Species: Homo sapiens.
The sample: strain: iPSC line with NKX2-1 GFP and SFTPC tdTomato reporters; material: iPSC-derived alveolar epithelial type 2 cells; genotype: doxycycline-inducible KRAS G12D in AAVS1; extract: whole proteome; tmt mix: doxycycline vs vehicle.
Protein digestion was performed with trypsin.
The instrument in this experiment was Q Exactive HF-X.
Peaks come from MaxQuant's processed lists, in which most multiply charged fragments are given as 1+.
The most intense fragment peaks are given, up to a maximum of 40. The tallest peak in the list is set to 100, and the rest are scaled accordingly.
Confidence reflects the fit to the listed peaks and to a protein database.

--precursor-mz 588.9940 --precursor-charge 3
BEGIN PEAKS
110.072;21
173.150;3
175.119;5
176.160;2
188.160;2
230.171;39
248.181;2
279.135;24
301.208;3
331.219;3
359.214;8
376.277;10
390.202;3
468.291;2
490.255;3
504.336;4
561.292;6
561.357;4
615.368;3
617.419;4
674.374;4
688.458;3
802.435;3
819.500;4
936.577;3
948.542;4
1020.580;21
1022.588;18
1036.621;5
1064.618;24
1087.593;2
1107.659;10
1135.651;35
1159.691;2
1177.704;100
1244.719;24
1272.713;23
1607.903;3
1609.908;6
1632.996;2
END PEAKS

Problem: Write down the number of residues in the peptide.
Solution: The peptide has 11 residues.

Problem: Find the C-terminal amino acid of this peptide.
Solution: Residue: tyrosine (Y).

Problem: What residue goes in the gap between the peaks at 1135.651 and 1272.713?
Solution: The distance between the peaks is 137.062, which fits the residue mass of histidine (H), 137.059.

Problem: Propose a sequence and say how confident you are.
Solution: (tmt)-AYNK(tmt)EAHLTPY
Conf.: 99%
Not ruled out: none

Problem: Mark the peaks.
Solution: 110.072 is imm. H, 230.171 is whole tag, 279.135 is y2, 301.208 is b1, 468.291 is b4²⁺, 561.292 is b3-NH3, 1036.621 is a5, 1064.618 is b5, 1107.659 is a6, 1135.651 is b6, 1244.719 is a7, 1272.713 is b7

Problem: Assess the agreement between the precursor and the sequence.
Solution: The calculated value is m/z 588.9943, and the resulting error is -0.6 ppm.

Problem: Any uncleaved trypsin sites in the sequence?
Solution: Missed sites: 1, after K4.

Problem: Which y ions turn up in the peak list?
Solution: y2.

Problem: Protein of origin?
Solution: Replication factor C subunit 1 (RFC1, P35251), residues 1065 to 1075.